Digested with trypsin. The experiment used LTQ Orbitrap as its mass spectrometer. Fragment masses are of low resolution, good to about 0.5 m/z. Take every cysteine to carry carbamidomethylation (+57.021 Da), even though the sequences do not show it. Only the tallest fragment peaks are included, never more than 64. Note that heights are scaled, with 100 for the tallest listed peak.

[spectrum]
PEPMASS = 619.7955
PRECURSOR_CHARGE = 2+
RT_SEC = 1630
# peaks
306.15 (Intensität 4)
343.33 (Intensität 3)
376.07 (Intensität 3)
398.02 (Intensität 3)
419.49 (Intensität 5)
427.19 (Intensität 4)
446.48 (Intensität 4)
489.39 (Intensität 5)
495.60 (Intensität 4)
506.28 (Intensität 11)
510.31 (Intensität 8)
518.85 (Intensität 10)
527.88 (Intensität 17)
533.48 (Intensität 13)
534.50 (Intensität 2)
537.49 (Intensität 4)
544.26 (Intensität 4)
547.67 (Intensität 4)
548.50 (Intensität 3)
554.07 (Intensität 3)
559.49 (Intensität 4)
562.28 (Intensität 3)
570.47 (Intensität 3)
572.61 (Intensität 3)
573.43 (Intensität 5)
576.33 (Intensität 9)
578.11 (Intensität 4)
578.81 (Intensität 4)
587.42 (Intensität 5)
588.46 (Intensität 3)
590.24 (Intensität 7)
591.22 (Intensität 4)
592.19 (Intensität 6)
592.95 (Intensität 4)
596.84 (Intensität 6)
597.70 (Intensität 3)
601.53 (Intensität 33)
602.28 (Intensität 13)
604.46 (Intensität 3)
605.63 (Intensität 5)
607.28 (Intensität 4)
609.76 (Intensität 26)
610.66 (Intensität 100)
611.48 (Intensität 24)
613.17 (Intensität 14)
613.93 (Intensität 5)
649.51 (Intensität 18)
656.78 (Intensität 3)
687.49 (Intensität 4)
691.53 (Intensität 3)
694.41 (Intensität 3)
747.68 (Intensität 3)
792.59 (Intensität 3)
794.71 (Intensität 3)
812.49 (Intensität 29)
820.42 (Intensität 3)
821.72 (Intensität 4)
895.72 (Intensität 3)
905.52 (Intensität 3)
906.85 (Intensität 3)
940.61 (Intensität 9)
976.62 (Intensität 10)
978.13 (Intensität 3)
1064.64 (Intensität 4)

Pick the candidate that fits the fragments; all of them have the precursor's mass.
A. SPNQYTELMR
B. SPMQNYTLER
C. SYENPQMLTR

A. b and y ions matched: 13 for A, 4 for B and 3 for C.

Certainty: 99%
Annotation:
610.66 p-H2O++
812.49 y6
649.51 y5
527.88 y8++
518.85 y8-H2O++
940.61 y7
576.33 y9++
419.49 y3
573.43 b5-NH3
1064.64 b9
905.52 a8
820.42 b7
691.53 b6